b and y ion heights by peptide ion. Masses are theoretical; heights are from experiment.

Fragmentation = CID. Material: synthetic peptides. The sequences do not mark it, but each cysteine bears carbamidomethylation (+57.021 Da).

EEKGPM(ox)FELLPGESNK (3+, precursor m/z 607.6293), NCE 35
239.119 1 y4++
259.092 5 b2
261.156 3 y2
271.134 1 b5++
316.156 218 y6++
344.652 2 b6++
348.188 11 y3
372.698 51 y7++
387.187 13 b3
418.186 3 b7++
429.240 8 y8++
444.209 3 b4
477.230 8 y4
482.708 26 b8++
493.761 5 y9++
534.252 43 y5
539.250 108 b9++
541.262 4 b5
567.295 26 y10++
595.792 115 b10++
631.305 999 y6
644.318 14 b11++
672.829 6 b12++
688.297 14 b6
689.340 6 y12++
717.850 5 y13++
737.350 13 b13++
744.389 102 y7
780.866 4 b14++
781.898 24 y14++
835.365 5 b7
837.888 5 b15++
846.419 2 y15++
857.473 59 y8
964.408 6 b8
986.515 5 y9
1077.492 18 b9
1133.584 3 y10
1190.576 27 b10

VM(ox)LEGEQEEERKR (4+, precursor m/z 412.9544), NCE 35
175.119 32 y1
196.791 3 y4+++
230.161 84 y3++
239.805 23 y5+++
247.111 98 b2
282.819 12 y6+++
294.682 69 y4++
303.214 5 y2
325.505 135 y7+++
359.204 143 y5++
360.195 137 b3
368.520 18 y8+++
387.527 64 y9+++
423.725 360 y6++
430.541 6 y10+++
459.315 4 y3
468.236 284 y11+++
487.754 999 y7++
489.238 246 b4
492.233 5 b12+++
517.247 145 y12+++
546.259 151 b5
552.276 37 y8++
580.786 143 y9++
588.358 2 y4
645.308 34 y10++
675.302 90 b6
803.360 8 b7
932.403 1 b8
1061.446 1 b9

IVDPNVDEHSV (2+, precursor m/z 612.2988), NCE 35
205.118 6 y2
213.160 207 b2
293.627 1 y5++
328.187 374 b3
342.177 20 y3
343.161 1 y6++
400.183 31 y7++
425.239 5 b4
448.709 207 y8++
471.220 70 y4
506.223 673 y9++
510.243 21 b9++
539.282 33 b5
553.759 90 b10++
555.757 51 y10++
586.247 240 y5
638.351 137 b6
685.315 29 y6
753.378 67 b7
799.358 27 y7
882.420 17 b8
896.411 819 y8
1011.438 999 y9
1019.479 18 b9
1106.511 3 b10
1110.506 36 y10

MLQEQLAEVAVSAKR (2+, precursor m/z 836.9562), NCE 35
245.132 10 b2
303.214 26 y2
365.732 6 y7++
373.190 67 b3
374.251 59 y3
430.253 7 y8++
461.283 324 y4
502.233 83 b4
522.314 12 y10++
560.352 276 y5
586.343 27 y11++
630.292 100 b5
631.389 651 y6
650.865 78 y12++
714.894 390 y13++
730.457 479 y7
743.376 181 b6
771.436 136 y14++
814.413 170 b7
859.500 571 y8
930.537 999 y9
943.455 138 b8
1042.524 160 b9
1043.621 619 y10
1113.561 154 b10
1171.679 351 y11
1212.629 93 b11
1299.661 25 b12
1300.722 273 y12
1370.698 5 b13
1428.781 53 y13
1498.793 6 b14
1541.865 2 y14

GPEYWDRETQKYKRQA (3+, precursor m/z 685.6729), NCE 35
218.114 5 y2
284.124 100 b3
333.190 33 y5++
374.215 85 y3
397.238 78 y6++
447.187 35 b4
452.701 77 b7++
461.267 18 y7++
502.310 214 y4
511.791 278 y8++
517.222 17 b8++
567.746 46 b9++
576.312 63 y9++
631.775 35 b10++
633.267 116 b5
654.363 799 y10++
665.373 530 y5
695.823 28 b11++
711.876 255 y11++
748.294 116 b6
777.355 199 b12++
793.468 241 y6
804.916 790 y12++
841.402 72 b13++
886.447 999 y13++
904.395 49 b7
919.453 102 b14++
921.526 62 y7
950.969 379 y14++
983.482 4 b15++
999.495 5 y15++
1022.574 25 y8
1033.437 172 b8
1134.485 56 b9
1151.617 14 y9
1262.544 90 b10
1307.718 1 y10
1390.639 18 b11
1422.745 1 y11

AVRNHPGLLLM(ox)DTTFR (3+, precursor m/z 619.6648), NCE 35
175.119 22 y1
212.121 20 y3++
221.132 7 b4++
289.662 23 b5++
320.158 22 y5++
322.187 42 y2
327.214 20 b3
338.188 33 b6++
366.699 185 b7++
423.235 468 y3
423.241 468 b8++
441.257 73 b4
450.218 56 y7++
479.783 711 b9++
506.760 136 y8++
524.283 220 y4
536.325 487 b10++
563.302 139 y9++
578.316 999 b5
591.813 689 y10++
639.310 191 y5
640.339 633 y11++
667.356 170 b12++
675.369 27 b6
732.390 68 b7
765.890 59 y13++
768.404 125 b14++
786.345 369 y6
841.938 112 b15++
843.941 116 y14++
845.474 65 b8
893.475 43 y15++
899.429 330 y7
958.558 59 b9
1012.513 157 y8
1071.642 25 b10
1125.597 30 y9
1182.619 28 y10
1218.678 2 b11
1279.672 17 y11

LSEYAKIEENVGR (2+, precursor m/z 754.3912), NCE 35
232.140 38 y2
330.166 20 b3
331.209 16 y3
403.226 4 b7++
445.252 190 y4
472.762 84 y8++
493.229 72 b4
508.280 33 y9++
564.266 128 b5
574.294 243 y5
589.812 230 y10++
638.825 19 b11++
654.333 283 y11++
667.335 15 b12++
692.361 84 b6
697.849 309 y12++
703.337 751 y6
805.445 315 b7
816.421 999 y7
934.488 110 b8
944.516 705 y8
1015.553 329 y9
1063.531 119 b9
1177.573 23 b10
1178.616 113 y10
1276.642 53 b11
1307.659 19 y11
1333.663 18 b12
1394.691 6 y12

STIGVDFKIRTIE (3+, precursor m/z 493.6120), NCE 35
148.060 11 y1
189.087 106 b2
261.145 8 y2
302.171 16 b3
316.192 4 y5++
359.193 9 b4
362.192 7 y3
380.240 33 y6++
453.774 670 y7++
458.261 19 b5
511.287 25 y8++
518.293 22 y4
559.322 11 b10++
560.822 35 y9++
573.288 37 b6
589.332 602 y10++
609.846 8 b11++
631.377 37 y5
645.874 999 y11++
666.388 50 b12++
696.398 36 y12++
720.356 1 b7
759.472 8 y6
848.451 1 b8
906.541 3 y7
1021.568 1 y8

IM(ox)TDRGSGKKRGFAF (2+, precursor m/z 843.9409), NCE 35
261.127 8 b2
362.174 2 b3
384.192 2 y3
441.213 4 y4
455.767 4 y8++
477.201 23 b4
597.314 102 y5
605.844 999 y11++
623.838 80 b11++
633.302 41 b5
652.349 21 b12++
663.357 32 y12++
690.324 13 b6
713.881 24 y13++
725.409 64 y6
725.883 64 b13++
761.401 167 b14++
777.356 32 b7
787.399 16 y14++
853.504 7 y7
910.526 23 y8
962.472 21 b9
997.558 5 y9
1054.579 97 y10
1090.567 21 b10
1210.680 9 y11
1521.795 6 b14

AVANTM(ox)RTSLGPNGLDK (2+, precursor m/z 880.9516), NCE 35
262.140 59 y2
356.193 31 b4
375.224 45 y3
407.227 16 y8++
431.216 17 b8++
432.245 161 y4
457.241 45 b5
501.267 12 y10++
531.274 16 b10++
546.288 26 y5
579.317 25 y11++
604.276 41 b6
608.311 82 b12++
643.341 297 y6
652.835 26 y12++
665.333 72 b13++
693.843 89 b14++
700.362 944 y7
703.359 96 y13++
750.385 58 b15++
760.377 247 b7
760.380 247 y14++
795.899 564 y15++
807.899 196 b16++
813.446 324 y8
845.433 187 y16++
861.425 227 b8
900.479 209 y9
948.457 222 b9
1001.526 157 y10
1061.541 999 b10
1118.562 453 b11
1157.627 108 y11
1215.615 34 b12
1304.663 75 y12
1329.658 184 b13
1386.679 53 b14
1405.710 19 y13
1499.763 162 b15
1519.753 17 y14
1614.790 146 b16

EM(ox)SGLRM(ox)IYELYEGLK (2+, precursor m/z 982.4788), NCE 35
317.218 5 y3
364.117 1 b3
421.139 2 b4
446.261 5 y4
507.761 1 y8++
534.223 3 b5
557.257 2 b9++
564.303 3 y9++
609.324 13 y5
621.778 3 b10++
690.324 4 b6
722.408 14 y6
772.413 1 y12++
800.924 13 y13++
824.373 12 b13++
844.440 6 y14++
851.451 15 y7
852.884 19 b14++
909.426 12 b15++
950.443 999 b8
1014.514 3 y8
1113.507 9 b9
1127.598 3 y9
1242.549 9 b10
1274.634 8 y10
1355.633 10 b11
1430.735 2 y11
1518.697 3 b12
1600.840 1 y13
1647.739 14 b13
1687.872 4 y14
1704.761 3 b14
1817.845 4 b15
1834.908 1 y15

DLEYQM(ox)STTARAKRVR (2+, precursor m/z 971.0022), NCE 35
274.187 2 y2
430.288 13 y3
521.224 49 b4
529.831 9 y9++
558.383 6 y4
573.347 6 y10++
629.421 48 y5
646.864 10 y11++
649.283 6 b5
656.796 1 b11++
710.894 4 y12++
756.362 7 b13++
785.522 13 y6
792.425 201 y13++
796.318 14 b6
834.412 34 b14++
856.559 37 y7
856.947 37 y14++
883.946 142 b15++
913.489 999 y15++
957.606 12 y8
984.398 2 b8
1145.686 3 y10
1312.584 17 b11
1383.621 5 b12
1511.716 13 b13
1667.817 7 b14
1766.885 4 b15

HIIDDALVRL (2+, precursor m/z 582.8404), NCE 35
251.150 337 b2
286.200 6 y5++
288.203 29 y2
333.166 1 b6++
364.234 47 b3
387.271 27 y3
401.227 1 y7++
439.243 4 b8++
479.261 64 b4
500.355 25 y4
514.311 9 y9++
517.293 251 b9++
571.393 161 y5
594.288 69 b5
665.325 15 b6
686.420 135 y6
778.409 25 b7
801.446 193 y7
877.478 28 b8
914.531 999 y8
1027.615 141 y9
1033.579 6 b9

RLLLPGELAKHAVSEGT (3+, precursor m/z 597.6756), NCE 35
177.087 8 y2
192.142 1 b3++
270.192 93 b2
297.210 6 b5++
306.130 11 y3
325.721 12 b6++
383.277 33 b3
390.242 50 b7++
393.162 74 y4
414.714 7 y8++
446.784 91 b8++
450.233 26 y9++
482.303 57 b9++
492.230 30 y5
496.361 367 b4
506.775 149 y10++
546.350 78 b10++
563.267 18 y6
571.296 129 y11++
593.413 1 b5
614.880 27 b11++
648.333 32 y13++
650.398 362 b12++
650.435 362 b6
699.933 831 b13++
700.326 999 y7
743.449 421 b14++
761.417 6 y15++
779.477 354 b7
807.970 577 b15++
817.959 27 y16++
828.421 78 y8
836.481 372 b16++
892.561 83 b8
899.458 67 y9
963.599 96 b9
1012.542 15 y10
1091.693 26 b10
1141.585 2 y11
1198.606 2 y12
1228.752 1 b11
1295.659 3 y13